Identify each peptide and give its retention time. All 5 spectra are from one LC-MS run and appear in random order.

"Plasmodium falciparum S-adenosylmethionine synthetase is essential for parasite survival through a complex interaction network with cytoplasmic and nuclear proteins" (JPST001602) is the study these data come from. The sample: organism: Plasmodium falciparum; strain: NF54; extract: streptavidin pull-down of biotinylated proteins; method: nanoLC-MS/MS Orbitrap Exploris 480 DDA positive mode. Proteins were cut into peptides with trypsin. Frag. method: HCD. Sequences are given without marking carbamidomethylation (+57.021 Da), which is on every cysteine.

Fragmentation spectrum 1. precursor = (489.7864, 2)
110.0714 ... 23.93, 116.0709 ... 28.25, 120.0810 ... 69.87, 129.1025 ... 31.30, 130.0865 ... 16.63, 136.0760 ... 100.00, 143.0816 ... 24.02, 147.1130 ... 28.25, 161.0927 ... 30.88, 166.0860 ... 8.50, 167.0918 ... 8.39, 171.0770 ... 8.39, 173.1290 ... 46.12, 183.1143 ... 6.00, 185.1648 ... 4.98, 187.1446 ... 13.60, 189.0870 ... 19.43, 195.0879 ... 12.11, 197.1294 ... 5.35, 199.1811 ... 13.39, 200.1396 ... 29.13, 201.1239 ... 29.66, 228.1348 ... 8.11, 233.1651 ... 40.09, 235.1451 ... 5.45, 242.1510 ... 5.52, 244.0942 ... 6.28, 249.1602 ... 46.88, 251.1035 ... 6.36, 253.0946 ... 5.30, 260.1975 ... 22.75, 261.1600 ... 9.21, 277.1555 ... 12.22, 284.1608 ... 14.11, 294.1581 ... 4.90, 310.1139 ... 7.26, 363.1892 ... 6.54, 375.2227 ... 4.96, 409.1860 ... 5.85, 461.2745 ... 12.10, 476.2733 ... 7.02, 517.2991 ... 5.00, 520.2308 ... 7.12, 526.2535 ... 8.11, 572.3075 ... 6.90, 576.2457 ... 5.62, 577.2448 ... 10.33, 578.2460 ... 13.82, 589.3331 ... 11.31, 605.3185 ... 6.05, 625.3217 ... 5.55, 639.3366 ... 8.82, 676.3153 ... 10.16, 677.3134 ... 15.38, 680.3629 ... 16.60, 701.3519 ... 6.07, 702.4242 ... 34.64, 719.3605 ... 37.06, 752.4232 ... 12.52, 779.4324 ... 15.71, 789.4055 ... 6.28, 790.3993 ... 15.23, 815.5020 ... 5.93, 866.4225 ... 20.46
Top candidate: YLLQSNIK 99%
Peak annotations:
110.0714 ... 23.93 [?], 116.0709 ... 28.25 [?], 120.0810 ... 69.87 [?], 129.1025 ... 31.30 [y1-H2O], 130.0865 ... 16.63 [y1-NH3], 136.0760 ... 100.00 [immonium Y], 143.0816 ... 24.02 [?], 147.1130 ... 28.25 [y1], 161.0927 ... 30.88 [?], 166.0860 ... 8.50 [?], 167.0918 ... 8.39 [?], 171.0770 ... 8.39 [?], 173.1290 ... 46.12 [?], 183.1143 ... 6.00 [?], 185.1648 ... 4.98 [?], 187.1446 ... 13.60 [?], 189.0870 ... 19.43 [?], 195.0879 ... 12.11 [?], 197.1294 ... 5.35 [?], 199.1811 ... 13.39 [?], 200.1396 ... 29.13 [?], 201.1239 ... 29.66 [?], 228.1348 ... 8.11 [?], 233.1651 ... 40.09 [?], 235.1451 ... 5.45 [?], 242.1510 ... 5.52 [?], 244.0942 ... 6.28 [?], 249.1602 ... 46.88 [a2], 251.1035 ... 6.36 [?], 253.0946 ... 5.30 [?], 260.1975 ... 22.75 [y2], 261.1600 ... 9.21 [?], 277.1555 ... 12.22 [b2], 284.1608 ... 14.11 [?], 294.1581 ... 4.90 [?], 310.1139 ... 7.26 [?], 363.1892 ... 6.54 [?], 375.2227 ... 4.96 [?], 409.1860 ... 5.85 [?], 461.2745 ... 12.10 [y4], 476.2733 ... 7.02 [?], 517.2991 ... 5.00 [?], 520.2308 ... 7.12 [?], 526.2535 ... 8.11 [?], 572.3075 ... 6.90 [y5-NH3], 576.2457 ... 5.62 [?], 577.2448 ... 10.33 [?], 578.2460 ... 13.82 [?], 589.3331 ... 11.31 [y5], 605.3185 ... 6.05 [?], 625.3217 ... 5.55 [?], 639.3366 ... 8.82 [?], 676.3153 ... 10.16 [?], 677.3134 ... 15.38 [?], 680.3629 ... 16.60 [?], 701.3519 ... 6.07 [?], 702.4242 ... 34.64 [y6], 719.3605 ... 37.06 [?], 752.4232 ... 12.52 [?], 779.4324 ... 15.71 [?], 789.4055 ... 6.28 [?], 790.3993 ... 15.23 [?], 815.5020 ... 5.93 [y7], 866.4225 ... 20.46 [?]
Retention time: 24.2 min

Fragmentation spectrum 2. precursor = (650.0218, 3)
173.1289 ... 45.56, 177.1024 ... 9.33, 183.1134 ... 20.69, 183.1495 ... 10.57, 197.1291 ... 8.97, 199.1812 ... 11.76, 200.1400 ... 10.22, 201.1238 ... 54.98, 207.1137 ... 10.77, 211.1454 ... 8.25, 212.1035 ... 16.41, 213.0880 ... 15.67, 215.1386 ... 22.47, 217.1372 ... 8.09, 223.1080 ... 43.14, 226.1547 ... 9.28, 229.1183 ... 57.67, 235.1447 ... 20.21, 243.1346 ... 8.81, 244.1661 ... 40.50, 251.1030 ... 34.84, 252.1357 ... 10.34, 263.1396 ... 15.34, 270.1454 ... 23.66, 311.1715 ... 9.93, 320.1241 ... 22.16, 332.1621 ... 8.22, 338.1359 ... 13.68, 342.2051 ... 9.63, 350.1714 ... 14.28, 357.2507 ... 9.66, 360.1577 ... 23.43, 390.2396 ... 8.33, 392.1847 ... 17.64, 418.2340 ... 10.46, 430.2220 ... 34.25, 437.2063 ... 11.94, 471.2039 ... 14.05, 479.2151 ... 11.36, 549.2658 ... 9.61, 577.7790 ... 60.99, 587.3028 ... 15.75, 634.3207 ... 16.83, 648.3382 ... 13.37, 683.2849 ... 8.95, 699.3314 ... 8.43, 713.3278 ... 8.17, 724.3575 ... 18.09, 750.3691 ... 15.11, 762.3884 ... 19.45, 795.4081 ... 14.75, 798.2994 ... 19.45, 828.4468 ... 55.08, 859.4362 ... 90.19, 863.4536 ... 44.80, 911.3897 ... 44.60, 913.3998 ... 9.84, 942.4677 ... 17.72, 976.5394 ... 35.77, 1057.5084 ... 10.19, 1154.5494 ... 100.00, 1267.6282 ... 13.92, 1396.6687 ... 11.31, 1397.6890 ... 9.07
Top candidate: LTEKDYILIPNVCIEK 99%
Peak annotations:
173.1289 ... 45.56 [?], 177.1024 ... 9.33 [?], 183.1134 ... 20.69 [?], 183.1495 ... 10.57 [?], 197.1291 ... 8.97 [b2-H2O], 199.1812 ... 11.76 [?], 200.1400 ... 10.22 [?], 201.1238 ... 54.98 [?], 207.1137 ... 10.77 [?], 211.1454 ... 8.25 [?], 212.1035 ... 16.41 [?], 213.0880 ... 15.67 [?], 215.1386 ... 22.47 [b2], 217.1372 ... 8.09 [?], 223.1080 ... 43.14 [?], 226.1547 ... 9.28 [?], 229.1183 ... 57.67 [?], 235.1447 ... 20.21 [?], 243.1346 ... 8.81 [?], 244.1661 ... 40.50 [?], 251.1030 ... 34.84 [?], 252.1357 ... 10.34 [?], 263.1396 ... 15.34 [?], 270.1454 ... 23.66 [?], 311.1715 ... 9.93 [int PNV], 320.1241 ... 22.16 [?], 332.1621 ... 8.22 [?], 338.1359 ... 13.68 [?], 342.2051 ... 9.63 [?], 350.1714 ... 14.28 [?], 357.2507 ... 9.66 [?], 360.1577 ... 23.43 [?], 390.2396 ... 8.33 [int YIL], 392.1847 ... 17.64 [int DYI], 418.2340 ... 10.46 [?], 430.2220 ... 34.25 [y7++], 437.2063 ... 11.94 [?], 471.2039 ... 14.05 [int PNVC], 479.2151 ... 11.36 [?], 549.2658 ... 9.61 [y4], 577.7790 ... 60.99 [?], 587.3028 ... 15.75 [b5], 634.3207 ... 16.83 [?], 648.3382 ... 13.37 [y5], 683.2849 ... 8.95 [?], 699.3314 ... 8.43 [?], 713.3278 ... 8.17 [int PNVCIE], 724.3575 ... 18.09 [?], 750.3691 ... 15.11 [b6], 762.3884 ... 19.45 [y6], 795.4081 ... 14.75 [?], 798.2994 ... 19.45 [?], 828.4468 ... 55.08 [b14-NH3++], 859.4362 ... 90.19 [y7], 863.4536 ... 44.80 [b7], 911.3897 ... 44.60 [?], 913.3998 ... 9.84 [?], 942.4677 ... 17.72 [?], 976.5394 ... 35.77 [b8], 1057.5084 ... 10.19 [?], 1154.5494 ... 100.00 [?], 1267.6282 ... 13.92 [?], 1396.6687 ... 11.31 [?], 1397.6890 ... 9.07 [?]
Retention time: 34.4 min

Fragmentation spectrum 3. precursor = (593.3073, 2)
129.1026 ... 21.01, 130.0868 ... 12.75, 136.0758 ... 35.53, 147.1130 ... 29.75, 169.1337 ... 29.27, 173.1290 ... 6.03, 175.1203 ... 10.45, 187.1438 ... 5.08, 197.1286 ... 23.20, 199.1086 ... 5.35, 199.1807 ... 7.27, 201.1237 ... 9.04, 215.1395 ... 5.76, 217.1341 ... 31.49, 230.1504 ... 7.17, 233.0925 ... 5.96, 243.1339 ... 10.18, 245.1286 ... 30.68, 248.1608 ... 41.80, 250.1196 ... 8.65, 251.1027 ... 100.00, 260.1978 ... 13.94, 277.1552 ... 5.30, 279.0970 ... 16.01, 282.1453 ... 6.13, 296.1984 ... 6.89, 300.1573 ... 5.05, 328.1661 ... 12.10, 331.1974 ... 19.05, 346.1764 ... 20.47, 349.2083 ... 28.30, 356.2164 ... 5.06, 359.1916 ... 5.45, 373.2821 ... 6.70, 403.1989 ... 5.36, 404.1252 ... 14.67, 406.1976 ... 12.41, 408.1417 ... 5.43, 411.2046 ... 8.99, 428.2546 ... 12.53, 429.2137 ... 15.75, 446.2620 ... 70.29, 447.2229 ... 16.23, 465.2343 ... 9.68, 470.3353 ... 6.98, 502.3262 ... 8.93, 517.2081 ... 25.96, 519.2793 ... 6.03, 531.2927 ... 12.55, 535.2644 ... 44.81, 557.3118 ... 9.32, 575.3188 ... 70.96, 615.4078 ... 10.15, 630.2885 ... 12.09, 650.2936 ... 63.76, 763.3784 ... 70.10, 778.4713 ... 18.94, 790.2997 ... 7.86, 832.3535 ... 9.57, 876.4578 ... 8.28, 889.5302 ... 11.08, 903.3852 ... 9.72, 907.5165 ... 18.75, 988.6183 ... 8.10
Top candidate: DYEYIEILK 99%
Peak annotations:
129.1026 ... 21.01 [y1-H2O], 130.0868 ... 12.75 [y1-NH3], 136.0758 ... 35.53 [immonium Y], 147.1130 ... 29.75 [y1], 169.1337 ... 29.27 [?], 173.1290 ... 6.03 [?], 175.1203 ... 10.45 [?], 187.1438 ... 5.08 [?], 197.1286 ... 23.20 [?], 199.1086 ... 5.35 [?], 199.1807 ... 7.27 [?], 201.1237 ... 9.04 [?], 215.1395 ... 5.76 [?], 217.1341 ... 31.49 [?], 230.1504 ... 7.17 [?], 233.0925 ... 5.96 [?], 243.1339 ... 10.18 [?], 245.1286 ... 30.68 [?], 248.1608 ... 41.80 [?], 250.1196 ... 8.65 [?], 251.1027 ... 100.00 [a2], 260.1978 ... 13.94 [y2], 277.1552 ... 5.30 [?], 279.0970 ... 16.01 [b2], 282.1453 ... 6.13 [?], 296.1984 ... 6.89 [?], 300.1573 ... 5.05 [?], 328.1661 ... 12.10 [?], 331.1974 ... 19.05 [?], 346.1764 ... 20.47 [?], 349.2083 ... 28.30 [?], 356.2164 ... 5.06 [int IEI], 359.1916 ... 5.45 [?], 373.2821 ... 6.70 [y3], 403.1989 ... 5.36 [?], 404.1252 ... 14.67 [?], 406.1976 ... 12.41 [int EYI], 408.1417 ... 5.43 [b3], 411.2046 ... 8.99 [?], 428.2546 ... 12.53 [?], 429.2137 ... 15.75 [?], 446.2620 ... 70.29 [?], 447.2229 ... 16.23 [?], 465.2343 ... 9.68 [?], 470.3353 ... 6.98 [?], 502.3262 ... 8.93 [y4], 517.2081 ... 25.96 [?], 519.2793 ... 6.03 [int YIEI], 531.2927 ... 12.55 [?], 535.2644 ... 44.81 [?], 557.3118 ... 9.32 [?], 575.3188 ... 70.96 [?], 615.4078 ... 10.15 [y5], 630.2885 ... 12.09 [?], 650.2936 ... 63.76 [?], 763.3784 ... 70.10 [?], 778.4713 ... 18.94 [y6], 790.2997 ... 7.86 [?], 832.3535 ... 9.57 [?], 876.4578 ... 8.28 [?], 889.5302 ... 11.08 [?], 903.3852 ... 9.72 [?], 907.5165 ... 18.75 [y7], 988.6183 ... 8.10 [?]
Retention time: 33.9 min

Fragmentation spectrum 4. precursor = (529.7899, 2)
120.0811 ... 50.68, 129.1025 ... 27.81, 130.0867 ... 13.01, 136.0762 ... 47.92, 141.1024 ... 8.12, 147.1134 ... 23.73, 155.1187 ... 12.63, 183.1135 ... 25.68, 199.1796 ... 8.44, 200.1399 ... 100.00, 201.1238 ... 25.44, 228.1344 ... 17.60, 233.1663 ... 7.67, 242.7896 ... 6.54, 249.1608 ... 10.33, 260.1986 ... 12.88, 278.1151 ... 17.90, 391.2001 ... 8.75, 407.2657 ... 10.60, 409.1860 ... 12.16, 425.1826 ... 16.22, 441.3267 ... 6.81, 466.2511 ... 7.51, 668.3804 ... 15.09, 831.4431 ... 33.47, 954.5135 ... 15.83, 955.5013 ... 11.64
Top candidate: NLYNFFLK 99%
Peak annotations:
120.0811 ... 50.68 [immonium F], 129.1025 ... 27.81 [y1-H2O], 130.0867 ... 13.01 [y1-NH3], 136.0762 ... 47.92 [immonium Y], 141.1024 ... 8.12 [?], 147.1134 ... 23.73 [y1], 155.1187 ... 12.63 [?], 183.1135 ... 25.68 [?], 199.1796 ... 8.44 [?], 200.1399 ... 100.00 [a2], 201.1238 ... 25.44 [?], 228.1344 ... 17.60 [b2], 233.1663 ... 7.67 [?], 242.7896 ... 6.54 [?], 249.1608 ... 10.33 [?], 260.1986 ... 12.88 [y2], 278.1151 ... 17.90 [int YN], 391.2001 ... 8.75 [b3], 407.2657 ... 10.60 [y3], 409.1860 ... 12.16 [int NFF], 425.1826 ... 16.22 [int YNF], 441.3267 ... 6.81 [?], 466.2511 ... 7.51 [?], 668.3804 ... 15.09 [y5], 831.4431 ... 33.47 [y6], 954.5135 ... 15.83 [?], 955.5013 ... 11.64 [?]
Retention time: 37.5 min

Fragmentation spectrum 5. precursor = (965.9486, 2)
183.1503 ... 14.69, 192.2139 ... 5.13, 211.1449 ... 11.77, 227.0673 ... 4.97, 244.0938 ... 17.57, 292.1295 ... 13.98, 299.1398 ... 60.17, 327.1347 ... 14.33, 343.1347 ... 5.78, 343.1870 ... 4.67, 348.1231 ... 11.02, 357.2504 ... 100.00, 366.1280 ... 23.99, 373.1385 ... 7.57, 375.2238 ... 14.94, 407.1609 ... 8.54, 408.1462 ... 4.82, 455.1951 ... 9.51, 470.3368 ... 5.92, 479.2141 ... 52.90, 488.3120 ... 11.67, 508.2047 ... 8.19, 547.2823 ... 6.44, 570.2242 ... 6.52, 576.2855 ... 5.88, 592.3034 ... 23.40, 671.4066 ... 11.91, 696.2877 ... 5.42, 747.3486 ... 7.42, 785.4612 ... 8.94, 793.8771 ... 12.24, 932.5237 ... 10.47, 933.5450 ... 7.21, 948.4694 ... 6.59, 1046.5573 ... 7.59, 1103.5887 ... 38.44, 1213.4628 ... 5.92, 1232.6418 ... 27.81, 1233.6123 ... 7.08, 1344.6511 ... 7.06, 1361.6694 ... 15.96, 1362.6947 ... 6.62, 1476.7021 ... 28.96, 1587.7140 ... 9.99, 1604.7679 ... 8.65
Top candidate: YYQDEEGNFNSNIPIK 99%
Peak annotations:
183.1503 ... 14.69 [int IP-CO], 192.2139 ... 5.13 [?], 211.1449 ... 11.77 [int IP], 227.0673 ... 4.97 [?], 244.0938 ... 17.57 [int QD], 292.1295 ... 13.98 [int YQ], 299.1398 ... 60.17 [a2], 327.1347 ... 14.33 [b2], 343.1347 ... 5.78 [?], 343.1870 ... 4.67 [?], 348.1231 ... 11.02 [?], 357.2504 ... 100.00 [y3], 366.1280 ... 23.99 [?], 373.1385 ... 7.57 [int QDE], 375.2238 ... 14.94 [?], 407.1609 ... 8.54 [int YQD], 408.1462 ... 4.82 [?], 455.1951 ... 9.51 [b3], 470.3368 ... 5.92 [y4], 479.2141 ... 52.90 [?], 488.3120 ... 11.67 [?], 508.2047 ... 8.19 [?], 547.2823 ... 6.44 [?], 570.2242 ... 6.52 [b4], 576.2855 ... 5.88 [?], 592.3034 ... 23.40 [?], 671.4066 ... 11.91 [y6], 696.2877 ... 5.42 [?], 747.3486 ... 7.42 [?], 785.4612 ... 8.94 [y7], 793.8771 ... 12.24 [y14-H2O++], 932.5237 ... 10.47 [y8], 933.5450 ... 7.21 [?], 948.4694 ... 6.59 [?], 1046.5573 ... 7.59 [y9], 1103.5887 ... 38.44 [y10], 1213.4628 ... 5.92 [?], 1232.6418 ... 27.81 [y11], 1233.6123 ... 7.08 [?], 1344.6511 ... 7.06 [y12-NH3], 1361.6694 ... 15.96 [y12], 1362.6947 ... 6.62 [?], 1476.7021 ... 28.96 [y13], 1587.7140 ... 9.99 [y14-NH3], 1604.7679 ... 8.65 [y14]
Retention time: 27.4 min